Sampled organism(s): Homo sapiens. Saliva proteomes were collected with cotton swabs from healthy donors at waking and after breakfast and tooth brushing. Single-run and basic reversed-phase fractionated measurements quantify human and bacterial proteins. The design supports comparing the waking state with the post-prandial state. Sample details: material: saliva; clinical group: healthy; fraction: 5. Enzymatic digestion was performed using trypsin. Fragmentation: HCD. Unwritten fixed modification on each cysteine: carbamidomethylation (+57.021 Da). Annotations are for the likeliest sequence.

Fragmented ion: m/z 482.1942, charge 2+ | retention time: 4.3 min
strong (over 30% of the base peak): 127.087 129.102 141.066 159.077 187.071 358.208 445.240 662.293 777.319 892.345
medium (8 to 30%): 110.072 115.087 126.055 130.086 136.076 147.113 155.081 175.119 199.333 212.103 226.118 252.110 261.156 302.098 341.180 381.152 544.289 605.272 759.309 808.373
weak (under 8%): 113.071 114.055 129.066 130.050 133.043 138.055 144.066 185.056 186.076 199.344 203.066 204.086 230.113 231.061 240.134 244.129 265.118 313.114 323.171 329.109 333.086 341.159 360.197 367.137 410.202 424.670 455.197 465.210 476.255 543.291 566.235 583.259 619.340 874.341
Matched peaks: 147.11 y1 +K; 261.16 y2 +N; 358.21 y3 +P; 445.24 y4 +S; 605.27 y5 +C; 662.29 y6 +G; 777.32 y7 +D; 892.35 y8 +D; 187.07 b2 +AD; 302.10 b3 +D; 129.10 y1-H2O; 130.09 y1-NH3; 244.13 y2-NH3; 341.18 y3-NH3; 759.31 y7-H2O; 874.34 y8-H2O; 159.08 a2; 203.07 int. DD-CO; 212.10 int. PN; 231.06 int. DD; 333.09 int. DGC; 133.04 imm C(cam)
Sequence: ADDGCSPNK
Est. probability: 0.99
Monoisotopic mass: 962.3764 Da
Mass error: -2.6 ppm
Share of listed intensity explained: 63%
Cleavages seen: 8 of 8
Source protein: Ly6/PLAUR domain-containing protein 3 (LYPD3, O95274)
Protein positions: 40-48
Order not shown by the fragments: none